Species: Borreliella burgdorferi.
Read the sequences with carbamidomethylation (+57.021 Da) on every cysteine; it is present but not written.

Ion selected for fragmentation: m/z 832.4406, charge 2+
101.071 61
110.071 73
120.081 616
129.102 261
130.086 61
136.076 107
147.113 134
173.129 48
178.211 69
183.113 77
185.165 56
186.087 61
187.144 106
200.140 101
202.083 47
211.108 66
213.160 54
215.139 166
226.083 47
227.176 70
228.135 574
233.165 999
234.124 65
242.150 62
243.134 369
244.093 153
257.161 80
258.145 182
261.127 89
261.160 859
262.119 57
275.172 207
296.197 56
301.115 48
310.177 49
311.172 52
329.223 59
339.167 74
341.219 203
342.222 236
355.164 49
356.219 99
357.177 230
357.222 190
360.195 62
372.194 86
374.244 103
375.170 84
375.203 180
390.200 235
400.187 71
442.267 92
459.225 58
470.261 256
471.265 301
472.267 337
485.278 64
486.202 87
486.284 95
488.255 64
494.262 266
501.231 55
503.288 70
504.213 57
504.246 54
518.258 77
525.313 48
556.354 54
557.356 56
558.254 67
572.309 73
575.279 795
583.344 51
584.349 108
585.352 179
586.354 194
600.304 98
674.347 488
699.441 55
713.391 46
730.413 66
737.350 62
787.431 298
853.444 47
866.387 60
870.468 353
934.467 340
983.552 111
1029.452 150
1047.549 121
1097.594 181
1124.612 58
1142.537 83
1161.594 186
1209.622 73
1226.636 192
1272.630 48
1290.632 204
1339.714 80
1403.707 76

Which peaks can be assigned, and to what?
101.071: imm Q
120.081: imm F
129.102: y1-H2O
130.086: y1-NH3
147.113: y1
185.165: internal-IV-CO
186.087: internal-GQ
200.140: internal-NI-CO
213.160: internal-IV
215.139: internal-IE-CO
226.083: internal-EN-H2O
228.135: internal-NI
233.165: a2
243.134: internal-IE
244.093: internal-EN
257.161: y2-H2O
258.145: y2-NH3
261.127: internal-IM[Oxidation]
261.160: b2
275.172: y2
301.115: internal-GQD
339.167: internal-IEN-H2O
357.177: internal-IEN
360.195: internal-M[Oxidation]IV
372.194: y3-H2O
374.244: b3
375.170: internal-NIM[Oxidation]
390.200: y3
400.187: internal-VGQD
459.225: y8-NH3(2+)
470.261: internal-IENI
485.278: b4-H2O
488.255: internal-NIM[Oxidation]I
501.231: y4-NH3
503.288: b4
504.213: internal-ENIM[Oxidation]
504.246: internal-FIEN
518.258: y4
558.254: y5-NH3
575.279: y5
600.304: b5-NH3
674.347: y6
713.391: b6-NH3
730.413: b6
787.431: y7
870.468: y8-CH4SO
934.467: y8
983.552: y9-CH4SO
1047.549: y9
1097.594: y10-CH4SO
1161.594: y10
1226.636: y11-CH4SO
1272.630: y11-H2O
1290.632: y11
1339.714: y12-CH4SO

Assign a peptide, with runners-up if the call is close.
LFIENIM[Oxidation]IVGQDQK [almost certain]

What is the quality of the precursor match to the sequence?
m/z calculated: 832.4398. Resulting error: +0.9 ppm.

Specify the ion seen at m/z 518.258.
The signal at m/z 518.258 corresponds to y4, namely the last 4 residues (QDQK), charge 1+.